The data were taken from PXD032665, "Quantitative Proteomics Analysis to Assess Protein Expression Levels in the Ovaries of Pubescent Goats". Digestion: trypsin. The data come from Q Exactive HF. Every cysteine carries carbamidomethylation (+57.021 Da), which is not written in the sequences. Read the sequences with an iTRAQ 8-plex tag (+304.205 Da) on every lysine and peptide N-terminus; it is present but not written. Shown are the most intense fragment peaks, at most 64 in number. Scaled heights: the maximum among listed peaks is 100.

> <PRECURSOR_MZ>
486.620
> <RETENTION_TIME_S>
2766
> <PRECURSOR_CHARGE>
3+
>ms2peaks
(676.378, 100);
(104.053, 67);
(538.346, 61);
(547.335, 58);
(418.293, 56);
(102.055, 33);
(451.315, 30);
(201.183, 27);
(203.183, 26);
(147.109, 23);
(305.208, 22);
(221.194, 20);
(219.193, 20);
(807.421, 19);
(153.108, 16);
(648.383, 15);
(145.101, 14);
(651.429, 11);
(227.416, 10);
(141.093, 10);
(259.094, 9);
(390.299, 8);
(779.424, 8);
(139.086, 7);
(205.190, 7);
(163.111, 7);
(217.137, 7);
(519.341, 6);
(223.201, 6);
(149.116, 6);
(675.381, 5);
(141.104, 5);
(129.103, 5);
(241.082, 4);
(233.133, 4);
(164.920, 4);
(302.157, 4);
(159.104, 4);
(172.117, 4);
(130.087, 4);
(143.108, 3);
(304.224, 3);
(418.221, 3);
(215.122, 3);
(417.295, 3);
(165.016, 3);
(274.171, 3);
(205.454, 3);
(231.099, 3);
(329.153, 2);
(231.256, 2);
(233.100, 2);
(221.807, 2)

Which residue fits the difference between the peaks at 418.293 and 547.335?
The gap amounts to 129.042; the matching residue is glutamate (E) at residue mass 129.043.

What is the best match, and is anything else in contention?
IEEMLSK (98%)

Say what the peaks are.
b3: 676.38
imm. M: 104.05
y2: 538.35
b2: 547.34
b1: 418.29
imm. E: 102.06
y1: 451.32
whole tag: 305.21
b4: 807.42
a3: 648.38
y3: 651.43
a1: 390.30
a4: 779.42
a2: 519.34